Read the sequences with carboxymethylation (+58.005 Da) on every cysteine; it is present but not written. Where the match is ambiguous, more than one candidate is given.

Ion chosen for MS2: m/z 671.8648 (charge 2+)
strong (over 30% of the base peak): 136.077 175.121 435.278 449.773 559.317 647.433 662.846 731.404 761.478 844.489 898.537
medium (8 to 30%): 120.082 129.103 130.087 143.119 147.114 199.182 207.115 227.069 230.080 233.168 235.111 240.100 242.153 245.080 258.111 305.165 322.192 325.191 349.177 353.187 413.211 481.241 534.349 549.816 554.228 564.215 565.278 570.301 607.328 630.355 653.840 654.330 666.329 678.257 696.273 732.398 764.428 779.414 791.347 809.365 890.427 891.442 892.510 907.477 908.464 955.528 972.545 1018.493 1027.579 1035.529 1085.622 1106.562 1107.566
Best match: EQIQLTAPLSDK
Confidence: 99%
Competing matches: none close
Modifications: none | Molecular formula: C58H99N15O21 | Backbone bonds with an ion: 8 of 11 | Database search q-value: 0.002 | Residues the ladder does not order: E1-Q2, P8-L9, S10-D11
Fragment matches: 147.11 y1, 349.18 y3, 559.32 y5, 630.36 y6, 731.40 y7, 844.49 y8, 972.55 y9, 258.11 b2, 129.10 y1-H2O, 130.09 y1-NH3, 955.53 y9-NH3, 240.10 b2-H2O, 353.19 b3-H2O, 413.21 internal-PLSD

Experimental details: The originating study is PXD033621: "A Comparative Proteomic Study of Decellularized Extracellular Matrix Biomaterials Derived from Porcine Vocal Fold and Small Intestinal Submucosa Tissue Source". Taxonomy: Sus scrofa. Sample details: material: small intestinal submucosa; treatment: decellularized (commercial). Protease used: trypsin. Measured on Orbitrap Fusion.